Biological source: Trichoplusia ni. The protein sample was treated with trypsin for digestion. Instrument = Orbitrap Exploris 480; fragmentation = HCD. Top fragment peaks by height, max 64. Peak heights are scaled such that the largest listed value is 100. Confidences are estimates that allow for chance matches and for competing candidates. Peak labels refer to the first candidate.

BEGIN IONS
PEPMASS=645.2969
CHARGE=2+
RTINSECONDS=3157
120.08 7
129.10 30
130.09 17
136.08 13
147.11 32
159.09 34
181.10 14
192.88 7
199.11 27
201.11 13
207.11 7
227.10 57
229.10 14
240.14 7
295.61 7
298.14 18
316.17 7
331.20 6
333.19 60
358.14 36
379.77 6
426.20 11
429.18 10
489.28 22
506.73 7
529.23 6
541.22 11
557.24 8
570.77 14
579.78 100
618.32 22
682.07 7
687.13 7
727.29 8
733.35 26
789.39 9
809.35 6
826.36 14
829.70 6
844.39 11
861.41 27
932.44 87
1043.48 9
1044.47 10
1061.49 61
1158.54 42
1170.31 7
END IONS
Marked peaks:
  147.11 y1 +K
  333.19 y2 +W
  489.28 y4 +GV
  618.32 y5 +E
  733.35 y6 +D
  861.41 y7 +Q
  932.44 y8 +A
  1061.49 y9 +E
  1158.54 y10 +P
  579.78 y10^2
  229.10 b2 +MP
  358.14 b3 +E
  429.18 b4 +A
  557.24 b5 +Q
  129.10 y1-18
  130.09 y1-17
  316.17 y2-17
  844.39 y7-17
  1043.48 y9-18
  570.77 y10-18^2
  201.11 a2
  199.11 int PE-28
  227.10 int PE
  298.14 int PEA
  426.20 int PEAQ
  541.22 int PEAQD
  159.09 immonium W
Ranking:
1) MPEAQDEGVWK (confidence 0.99)
Modifications: none
Calculated mass: 1288.5758 Da
Precursor error: +2.7 ppm
Intensity explained: 83%
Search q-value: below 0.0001
Protein: MOB kinase activator-like 4 (LOC113504427, A0A7E5WQ84)
Residues: 58-68
Species: Trichoplusia ni
Neutral mass: 1288.579 Da
Order taken from the database: G8-V9